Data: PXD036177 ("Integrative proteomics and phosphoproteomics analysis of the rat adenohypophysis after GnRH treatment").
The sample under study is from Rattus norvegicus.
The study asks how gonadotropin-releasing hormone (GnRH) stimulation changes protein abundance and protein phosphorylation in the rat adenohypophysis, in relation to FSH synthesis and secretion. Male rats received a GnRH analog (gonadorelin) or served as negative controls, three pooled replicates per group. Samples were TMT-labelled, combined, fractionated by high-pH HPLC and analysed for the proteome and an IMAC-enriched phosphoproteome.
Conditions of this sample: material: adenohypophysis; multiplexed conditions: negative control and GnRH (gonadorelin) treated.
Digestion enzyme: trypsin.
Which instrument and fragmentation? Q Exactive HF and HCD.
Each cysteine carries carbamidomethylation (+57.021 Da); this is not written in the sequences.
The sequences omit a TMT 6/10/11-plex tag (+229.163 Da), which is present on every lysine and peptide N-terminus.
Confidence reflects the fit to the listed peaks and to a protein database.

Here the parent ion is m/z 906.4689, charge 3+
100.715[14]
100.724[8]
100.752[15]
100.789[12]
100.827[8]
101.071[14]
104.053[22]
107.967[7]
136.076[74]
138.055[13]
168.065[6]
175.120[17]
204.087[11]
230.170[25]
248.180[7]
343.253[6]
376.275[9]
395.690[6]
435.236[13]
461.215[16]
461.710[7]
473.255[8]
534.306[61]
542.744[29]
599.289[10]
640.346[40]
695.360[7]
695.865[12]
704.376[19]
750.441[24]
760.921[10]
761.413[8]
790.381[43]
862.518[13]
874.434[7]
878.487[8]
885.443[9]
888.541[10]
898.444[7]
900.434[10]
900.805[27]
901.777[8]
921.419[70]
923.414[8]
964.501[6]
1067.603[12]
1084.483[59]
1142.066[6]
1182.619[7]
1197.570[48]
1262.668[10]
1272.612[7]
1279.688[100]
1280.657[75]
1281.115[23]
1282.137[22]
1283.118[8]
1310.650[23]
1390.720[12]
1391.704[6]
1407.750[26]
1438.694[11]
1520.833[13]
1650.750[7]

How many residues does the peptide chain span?
Number of residues: 20.

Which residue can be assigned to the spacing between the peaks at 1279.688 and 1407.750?
The step is 128.062; glutamine (Q) has residue mass 128.059 and matches it.

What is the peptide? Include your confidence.
GGETSEMYLIQPDTSSKPYR
Confidence in the match: 99%

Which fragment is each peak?
101.07 = immonium Q, 104.05 = immonium M, 136.08 = immonium Y, 175.12 = y1, 230.17 = whole tag, 435.24 = y3, 473.26 = b3, 534.31 = y7++, 640.35 = y9++, 695.87 = y10-NH3++, 704.38 = y10++, 760.92 = y11++, 790.38 = b6, 900.81 = precursor-NH3+++, 921.42 = b7, 964.50 = y14++, 1067.60 = y7, 1084.48 = b8, 1182.62 = y8, 1197.57 = b9, 1262.67 = y9-NH3, 1279.69 = y9, 1310.65 = b10, 1390.72 = y10-NH3, 1407.75 = y10, 1438.69 = b11, 1520.83 = y11

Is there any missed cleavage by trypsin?
None present.